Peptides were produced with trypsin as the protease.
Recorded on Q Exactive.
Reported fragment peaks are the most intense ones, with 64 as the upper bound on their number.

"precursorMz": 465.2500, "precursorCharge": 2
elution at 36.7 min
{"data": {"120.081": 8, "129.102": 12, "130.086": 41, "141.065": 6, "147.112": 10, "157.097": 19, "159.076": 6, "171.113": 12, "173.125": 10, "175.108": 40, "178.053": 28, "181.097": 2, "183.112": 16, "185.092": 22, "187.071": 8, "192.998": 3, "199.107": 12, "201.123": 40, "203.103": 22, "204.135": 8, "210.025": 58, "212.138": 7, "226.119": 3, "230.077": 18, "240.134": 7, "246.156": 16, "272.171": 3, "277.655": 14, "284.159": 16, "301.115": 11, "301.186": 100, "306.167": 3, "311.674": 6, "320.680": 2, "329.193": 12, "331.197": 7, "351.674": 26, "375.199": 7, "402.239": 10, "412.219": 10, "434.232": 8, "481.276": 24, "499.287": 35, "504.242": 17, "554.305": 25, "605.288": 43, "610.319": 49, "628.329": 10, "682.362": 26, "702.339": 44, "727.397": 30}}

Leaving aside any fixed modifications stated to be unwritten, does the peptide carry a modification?
No, nothing to report.

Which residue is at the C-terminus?
K (lysine).

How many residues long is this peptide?
A total of 9 residues.

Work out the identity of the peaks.
129.102: y1-18, 130.086: y1-17, 147.112: y1, 171.113: int. PT-28, 175.108: a2, 181.097: int. PT-18, 183.112: int. TV-18, 185.092: b2-18, 199.107: int. PT, 201.123: int. TV, 203.103: b2, 204.135: y2, 284.159: b3-18, 301.186: y3, 402.239: y4, 481.276: y5-18, 499.287: y5, 610.319: y6-18, 628.329: y6, 727.397: y7

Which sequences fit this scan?
  TTVEPTPGK	0.99

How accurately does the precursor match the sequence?
With a calculated m/z of 465.2506, the error comes to -1.2 ppm.

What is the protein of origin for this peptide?
Echinoderm microtubule-associated protein-like 4 (EML4, Q9HC35), residues 485 to 493.

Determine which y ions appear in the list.
y1, y2, y3, y4, y5, y6 and y7.